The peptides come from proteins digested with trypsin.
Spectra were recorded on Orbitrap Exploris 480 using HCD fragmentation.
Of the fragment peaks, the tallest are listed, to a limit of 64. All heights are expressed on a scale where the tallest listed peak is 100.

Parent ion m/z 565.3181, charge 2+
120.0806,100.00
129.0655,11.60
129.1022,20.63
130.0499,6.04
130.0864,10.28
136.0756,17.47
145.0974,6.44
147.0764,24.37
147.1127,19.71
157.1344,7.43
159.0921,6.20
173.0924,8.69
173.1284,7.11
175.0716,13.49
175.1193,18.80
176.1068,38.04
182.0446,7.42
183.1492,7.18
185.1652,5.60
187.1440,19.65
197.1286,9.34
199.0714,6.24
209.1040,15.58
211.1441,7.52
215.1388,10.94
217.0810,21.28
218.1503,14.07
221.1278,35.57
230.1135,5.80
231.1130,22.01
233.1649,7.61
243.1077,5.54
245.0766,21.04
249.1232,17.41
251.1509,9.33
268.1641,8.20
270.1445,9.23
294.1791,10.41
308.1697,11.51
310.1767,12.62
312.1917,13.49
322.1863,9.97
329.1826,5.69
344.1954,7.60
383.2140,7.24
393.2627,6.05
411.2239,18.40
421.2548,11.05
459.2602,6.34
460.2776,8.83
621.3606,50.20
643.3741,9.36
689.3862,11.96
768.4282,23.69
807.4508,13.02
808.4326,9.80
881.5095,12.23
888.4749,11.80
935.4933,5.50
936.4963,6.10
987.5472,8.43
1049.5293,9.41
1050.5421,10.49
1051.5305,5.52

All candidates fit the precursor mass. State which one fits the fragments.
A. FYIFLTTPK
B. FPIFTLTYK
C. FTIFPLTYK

Final answer: C, FTIFPLTYK. How many b and y ions match? 1 for A, 3 for B and 7 for C.

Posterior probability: 0.99
Fragment annotation: 147.1127 = y1 | 310.1767 = y2 | 411.2239 = y3 | 621.3606 = y5 | 768.4282 = y6 | 881.5095 = y7 | 249.1232 = b2 | 129.1022 = y1-18 | 130.0864 = y1-17 | 231.1130 = b2-18 | 344.1954 = b3-18 | 221.1278 = a2 | 294.1791 = int(PLT-18) | 312.1917 = int(PLT) | 459.2602 = int(TIFP) | 120.0806 = imm. F | 136.0756 = imm. Y